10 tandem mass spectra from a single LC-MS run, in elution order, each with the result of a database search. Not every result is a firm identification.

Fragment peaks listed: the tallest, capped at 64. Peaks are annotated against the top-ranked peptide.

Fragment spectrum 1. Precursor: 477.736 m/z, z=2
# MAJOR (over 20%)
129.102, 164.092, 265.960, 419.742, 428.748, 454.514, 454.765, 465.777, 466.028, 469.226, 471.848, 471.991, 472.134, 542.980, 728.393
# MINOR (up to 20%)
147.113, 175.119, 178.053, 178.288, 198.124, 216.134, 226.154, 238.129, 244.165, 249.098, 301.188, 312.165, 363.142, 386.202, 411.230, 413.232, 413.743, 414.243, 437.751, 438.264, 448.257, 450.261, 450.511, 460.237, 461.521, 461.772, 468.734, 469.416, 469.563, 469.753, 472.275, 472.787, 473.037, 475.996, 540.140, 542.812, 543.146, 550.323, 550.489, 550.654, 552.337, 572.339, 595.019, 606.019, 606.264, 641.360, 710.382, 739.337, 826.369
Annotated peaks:
- y1, 147.113
- y2, 244.165
- y3, 301.188
- y6, 572.339
- y7, 739.337
- y8, 826.369
- b2, 216.134
- y1-18, 129.102
- y2-18, 226.154
- y7-98, 641.360
- y8-98, 728.393
- b2-18, 198.124
- b8-98, 710.382
- p-98^2+, 428.748
- p-18^2+, 468.734
- p-17^2+, 469.226
Best match: KSS[+79.9663]ATVGPK, strong, 85%

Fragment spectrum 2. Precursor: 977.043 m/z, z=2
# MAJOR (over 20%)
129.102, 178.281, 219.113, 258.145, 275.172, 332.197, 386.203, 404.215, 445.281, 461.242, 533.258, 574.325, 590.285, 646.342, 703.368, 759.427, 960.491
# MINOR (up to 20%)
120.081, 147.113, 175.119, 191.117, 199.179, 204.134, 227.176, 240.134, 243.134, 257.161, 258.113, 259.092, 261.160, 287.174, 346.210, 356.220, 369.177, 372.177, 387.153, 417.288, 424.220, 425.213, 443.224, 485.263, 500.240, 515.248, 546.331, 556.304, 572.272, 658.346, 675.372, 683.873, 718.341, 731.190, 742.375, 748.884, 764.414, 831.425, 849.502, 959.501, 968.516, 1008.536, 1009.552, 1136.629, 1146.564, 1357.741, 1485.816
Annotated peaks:
- y1, 147.113
- y2, 204.134
- y3, 275.172
- y4, 346.210
- b7, 764.414
- b9, 1008.536
- b10, 1136.629
- y1-18, 129.102
- y3-18, 257.161
- y3-17, 258.145
Best match: ARAHSIQIMKVEEIAAGK at M+1, moderate, 65%

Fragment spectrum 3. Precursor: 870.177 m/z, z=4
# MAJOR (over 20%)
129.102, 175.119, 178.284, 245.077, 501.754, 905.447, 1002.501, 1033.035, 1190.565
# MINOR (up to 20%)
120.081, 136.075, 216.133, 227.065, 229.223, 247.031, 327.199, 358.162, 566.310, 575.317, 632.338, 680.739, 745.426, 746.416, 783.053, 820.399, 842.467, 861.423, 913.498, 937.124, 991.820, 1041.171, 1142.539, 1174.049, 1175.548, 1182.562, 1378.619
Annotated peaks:
- y1, 175.119
- y5, 632.338
- y6, 745.426
- y7, 905.447
- y8, 1002.501
- y8^2+, 501.754
- y19^2+, 1190.565
- y23^3+, 937.124
- b2, 245.077
- b3, 358.162
- b19^2+, 1174.049
- b19^3+, 783.053
- b2-18, 227.065
- internal SK, 216.133
- imm(F), 120.081
- imm(Y), 136.075
Best match: EDIFYTSKLPC[+57.0215]TC[+57.0215]HRPELVQPC[+57.0215]LEQSLR at M+1, strong, 90%

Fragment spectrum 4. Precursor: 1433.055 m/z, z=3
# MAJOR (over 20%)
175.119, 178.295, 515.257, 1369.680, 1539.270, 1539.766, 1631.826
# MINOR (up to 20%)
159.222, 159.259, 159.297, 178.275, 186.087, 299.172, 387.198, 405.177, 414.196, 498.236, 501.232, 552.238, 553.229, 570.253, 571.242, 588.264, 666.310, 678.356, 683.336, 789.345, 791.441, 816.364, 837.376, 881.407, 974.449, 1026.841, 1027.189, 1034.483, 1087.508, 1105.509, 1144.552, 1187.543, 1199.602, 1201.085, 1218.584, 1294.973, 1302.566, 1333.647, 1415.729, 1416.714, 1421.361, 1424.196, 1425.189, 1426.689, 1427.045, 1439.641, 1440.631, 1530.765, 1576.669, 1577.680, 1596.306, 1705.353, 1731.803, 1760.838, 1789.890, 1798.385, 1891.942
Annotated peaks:
- y1, 175.119
- y3, 387.198
- y4, 515.257
- y6, 816.364
- y9, 1187.543
- y10, 1302.566
- y11, 1439.641
- y12, 1576.669
- y14, 1760.838
- y18^2+, 1144.552
- y19^2+, 1201.085
- y22^2+, 1369.680
- y25^2+, 1539.766
- y26^2+, 1596.306
- y27^2+, 1631.826
- y28^2+, 1705.353
- y30^2+, 1798.385
- b2, 186.087
- b3, 299.172
- b4, 414.196
- b5, 501.232
- b6, 588.264
- b10, 1034.483
- b11, 1105.509
- b12, 1218.584
- y4-17, 498.236
- y25-18^2+, 1530.765
- y30-17^2+, 1789.890
- b6-18, 570.253
- b6-17, 571.242
- b7-18, 683.336
- b11-18, 1087.508
- p-18^3+, 1426.689
- p-17^3+, 1427.045
- internal GEFA, 405.177
- internal PKDTHV, 678.356
- y12 M+1, 1577.680
Best match: ANIDSSIGEFAIPKDTHVIIN[+0.9840]LWALHHDKNEWDQPDR at M+1, strong, 85%

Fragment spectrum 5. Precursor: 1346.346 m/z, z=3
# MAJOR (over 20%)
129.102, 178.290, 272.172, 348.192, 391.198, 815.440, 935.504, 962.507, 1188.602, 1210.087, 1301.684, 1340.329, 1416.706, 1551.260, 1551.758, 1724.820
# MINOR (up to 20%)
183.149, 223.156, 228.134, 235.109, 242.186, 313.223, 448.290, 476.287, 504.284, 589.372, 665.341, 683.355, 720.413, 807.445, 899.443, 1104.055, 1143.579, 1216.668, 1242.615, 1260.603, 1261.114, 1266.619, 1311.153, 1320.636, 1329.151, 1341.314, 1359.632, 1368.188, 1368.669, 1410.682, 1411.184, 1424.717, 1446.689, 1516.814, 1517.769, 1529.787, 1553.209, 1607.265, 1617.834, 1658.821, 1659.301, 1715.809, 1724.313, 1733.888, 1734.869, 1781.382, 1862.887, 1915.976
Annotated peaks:
- y2, 272.172
- y7, 815.440
- y8, 962.507
- y10, 1188.602
- y11, 1301.684
- y12, 1416.706
- y13, 1529.787
- y15, 1733.888
- y19^2+, 1104.055
- y21^2+, 1210.087
- y22^2+, 1260.603
- y23^2+, 1329.151
- y24^2+, 1410.682
- y27^2+, 1551.260
- y29^2+, 1658.821
- y30^2+, 1724.313
- b2, 242.186
- b3, 313.223
- b4, 476.287
- b5, 589.372
- b6, 720.413
- b7, 807.445
- b8, 935.504
- b11, 1216.668
- b13, 1516.814
- b14, 1617.834
- b24^2+, 1368.188
- b25^2+, 1424.717
- y23-17^2+, 1320.636
- y30-17^2+, 1715.809
- b24-17^2+, 1359.632
- b30-17^2+, 1724.820
- a4, 448.290
- p-17^3+, 1340.329
- internal AY, 235.109
- internal AYL, 348.192
- internal PLAYHT, 683.355
- y22^2+ M+1, 1261.114
- y24^2+ M+1, 1411.184
- y27^2+ M+1, 1551.758
Best match: LKAYLMSQPLAYHTPDC[+57.0215]GKQGFIDLPEFPFGLEPR at M+1, very strong, 98%

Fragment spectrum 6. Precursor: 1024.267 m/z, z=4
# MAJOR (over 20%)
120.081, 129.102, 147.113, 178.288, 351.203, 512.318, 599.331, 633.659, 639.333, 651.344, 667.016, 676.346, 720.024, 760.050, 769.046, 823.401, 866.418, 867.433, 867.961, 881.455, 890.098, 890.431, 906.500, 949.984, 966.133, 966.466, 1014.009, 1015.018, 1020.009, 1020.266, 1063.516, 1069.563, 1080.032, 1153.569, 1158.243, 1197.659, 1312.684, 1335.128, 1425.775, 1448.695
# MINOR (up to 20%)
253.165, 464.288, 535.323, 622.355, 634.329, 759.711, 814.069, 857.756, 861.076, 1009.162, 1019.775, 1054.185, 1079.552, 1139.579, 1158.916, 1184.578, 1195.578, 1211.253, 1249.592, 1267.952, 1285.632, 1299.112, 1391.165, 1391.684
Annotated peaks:
- y1, 147.113
- y3, 351.203
- y4, 464.288
- y5, 535.323
- y6, 622.355
- y9, 906.500
- y10, 1069.563
- y11, 1197.659
- y11^2+, 599.331
- y12, 1312.684
- y13, 1425.775
- b4, 512.318
- b10^2+, 651.344
- b14^2+, 881.455
- b15^2+, 949.984
- b15^3+, 633.659
- b16^2+, 1014.009
- b16^3+, 676.346
- b17^3+, 720.024
- b18^3+, 769.046
- b19^3+, 823.401
- b20^2+, 1299.112
- b20^3+, 866.418
- b21^3+, 890.098
- b22^2+, 1391.165
- b23^2+, 1448.695
- b23^3+, 966.133
- y1-18, 129.102
- b2-17, 253.165
- imm(F), 120.081
- b21^3+ M+1, 890.431
- b23^3+ M+1, 966.466
Best match: LRLEPFC[+57.0215]TQRPYTVHQMFYEALDKYGNLSALGFK at M+1, very strong, 99%

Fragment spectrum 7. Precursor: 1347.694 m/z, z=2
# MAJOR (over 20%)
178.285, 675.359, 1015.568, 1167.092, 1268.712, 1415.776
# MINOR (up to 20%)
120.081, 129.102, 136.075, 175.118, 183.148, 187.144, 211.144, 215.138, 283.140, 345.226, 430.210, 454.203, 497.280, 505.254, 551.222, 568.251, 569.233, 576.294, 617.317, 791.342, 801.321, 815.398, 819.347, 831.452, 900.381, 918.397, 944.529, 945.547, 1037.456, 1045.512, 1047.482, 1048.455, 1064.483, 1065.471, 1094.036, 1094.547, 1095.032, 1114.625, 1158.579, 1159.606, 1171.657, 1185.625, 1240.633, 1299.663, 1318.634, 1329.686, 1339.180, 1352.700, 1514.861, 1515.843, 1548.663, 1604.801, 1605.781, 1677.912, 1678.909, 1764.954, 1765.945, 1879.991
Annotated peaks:
- y1, 175.118
- y3, 345.226
- y4, 505.254
- y5, 576.294
- y6, 675.359
- y8, 831.452
- y9, 944.529
- y10, 1015.568
- y11, 1114.625
- y12, 1171.657
- y13, 1268.712
- y14, 1415.776
- y15, 1514.861
- y16, 1677.912
- y17, 1764.954
- y18, 1879.991
- y23^2+, 1167.092
- y24^2+, 1240.633
- b2, 215.138
- b8, 815.398
- y23-17^2+, 1158.579
- a2, 187.144
- p-17^2+, 1339.180
- internal PGQ, 283.140
- internal FPGQ, 430.210
- internal PGQGN, 454.203
- internal PGQGNN[+0.9840], 569.233
- imm(F), 120.081
- imm(Y), 136.075
- y16 M+1, 1678.909
- y17 M+1, 1765.945
Best match: TLFPGQGNN[+0.9840]SYVFPGVALGVVAC[+57.0215]GLR, moderate, 80% or TLFPGQGN[+0.9840]NSYVFPGVALGVVAC[+57.0215]GLR, very weak, 10%
Too few site-determining ions to place the modification firmly.

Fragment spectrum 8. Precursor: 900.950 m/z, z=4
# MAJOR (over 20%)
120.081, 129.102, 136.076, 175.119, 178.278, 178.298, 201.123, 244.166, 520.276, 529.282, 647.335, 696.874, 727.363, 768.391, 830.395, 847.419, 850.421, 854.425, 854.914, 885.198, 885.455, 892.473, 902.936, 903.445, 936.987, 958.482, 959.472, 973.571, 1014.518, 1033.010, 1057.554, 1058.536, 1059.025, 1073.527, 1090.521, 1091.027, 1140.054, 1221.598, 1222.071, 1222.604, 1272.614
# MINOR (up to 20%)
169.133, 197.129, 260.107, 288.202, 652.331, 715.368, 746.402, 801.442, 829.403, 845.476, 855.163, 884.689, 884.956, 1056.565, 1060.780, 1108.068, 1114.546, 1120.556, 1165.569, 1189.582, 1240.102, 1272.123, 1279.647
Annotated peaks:
- y2, 244.166
- y4, 520.276
- y8, 1114.546
- y14^2+, 902.936
- y15^2+, 959.472
- y16^2+, 1033.010
- y17^2+, 1090.521
- y17^3+, 727.363
- y18^2+, 1140.054
- y19^2+, 1221.598
- y20^2+, 1272.123
- b6, 715.368
- b7, 830.395
- b8, 958.482
- b9, 1057.554
- b9^2+, 529.282
- b13^2+, 768.391
- b21^3+, 829.403
- y1-18, 129.102
- y9-64, 1165.569
- b11-18^2+, 652.331
- b19-18^2+, 1120.556
- imm(F), 120.081
- imm(Y), 136.076
- y14^2+ M+1, 903.445
- y17^2+ M+1, 1091.027
- y20^2+ M+1, 1272.614
Best match: RPWFAGDKVTYVDFLAYDILDQYRM[+15.9949]FEPK at M+1, strong, 90%

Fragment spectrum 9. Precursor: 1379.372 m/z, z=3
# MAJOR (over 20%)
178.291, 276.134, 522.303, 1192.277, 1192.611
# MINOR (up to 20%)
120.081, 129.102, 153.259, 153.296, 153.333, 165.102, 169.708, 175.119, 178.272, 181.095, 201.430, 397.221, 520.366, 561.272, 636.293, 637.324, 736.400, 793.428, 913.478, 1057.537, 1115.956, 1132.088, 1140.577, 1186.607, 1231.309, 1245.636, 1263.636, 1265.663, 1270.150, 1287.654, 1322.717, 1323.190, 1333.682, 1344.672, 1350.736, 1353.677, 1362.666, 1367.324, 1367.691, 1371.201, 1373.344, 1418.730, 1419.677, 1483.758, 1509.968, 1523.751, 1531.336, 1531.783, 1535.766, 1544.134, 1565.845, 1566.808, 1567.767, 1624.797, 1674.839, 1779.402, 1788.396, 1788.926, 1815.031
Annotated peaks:
- y1, 175.119
- y4, 522.303
- y5, 637.324
- y6, 793.428
- y6^2+, 397.221
- y19^2+, 1140.577
- y24^2+, 1418.730
- b2, 276.134
- b5, 561.272
- b10, 1057.537
- y19-17^2+, 1132.088
- y23-17^2+, 1353.677
- y27-17^2+, 1566.808
- y31-17^2+, 1779.402
- p-17^3+, 1373.344
- imm(F), 120.081
Best match: FQLGDPTLNALEIWGAEYQESNALLLRPSDRDFLSR at M+1, strong, 90%

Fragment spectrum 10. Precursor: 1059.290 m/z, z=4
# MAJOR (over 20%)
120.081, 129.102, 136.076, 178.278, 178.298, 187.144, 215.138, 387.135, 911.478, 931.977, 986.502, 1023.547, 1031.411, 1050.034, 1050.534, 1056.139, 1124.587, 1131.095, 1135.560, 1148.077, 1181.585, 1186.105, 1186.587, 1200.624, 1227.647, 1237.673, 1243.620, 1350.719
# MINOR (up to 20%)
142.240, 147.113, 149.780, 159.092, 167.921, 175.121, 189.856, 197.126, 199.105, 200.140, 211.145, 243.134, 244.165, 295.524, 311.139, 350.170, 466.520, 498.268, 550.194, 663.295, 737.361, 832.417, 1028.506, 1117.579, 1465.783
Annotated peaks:
- y1, 147.113
- y8, 1023.547
- y9, 1124.587
- y10, 1237.673
- y12, 1465.783
- y17^2+, 1028.506
- y19^2+, 1135.560
- y20^2+, 1186.105
- b3, 387.135
- b4, 550.194
- b12^2+, 737.361
- b15^2+, 931.977
- y1-18, 129.102
- imm(F), 120.081
- imm(Y), 136.076
Best match: C[+57.0215]PEYLDENKKPVYLITTLDNTMEDLLTLEFMKVEK at M+1, strong, 90%

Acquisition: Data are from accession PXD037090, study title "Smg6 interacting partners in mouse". Species sampled: Mus musculus. The sample: material: chromatoid body from testis; genotype: Smg6 germ-cell conditional knockout (Ngn3-Cre); extract: DDX4 immunoprecipitation (chromatoid body isolation). Peptides were generated by digestion with trypsin. The spectra come from LTQ Orbitrap Elite, and fragmentation was by HCD.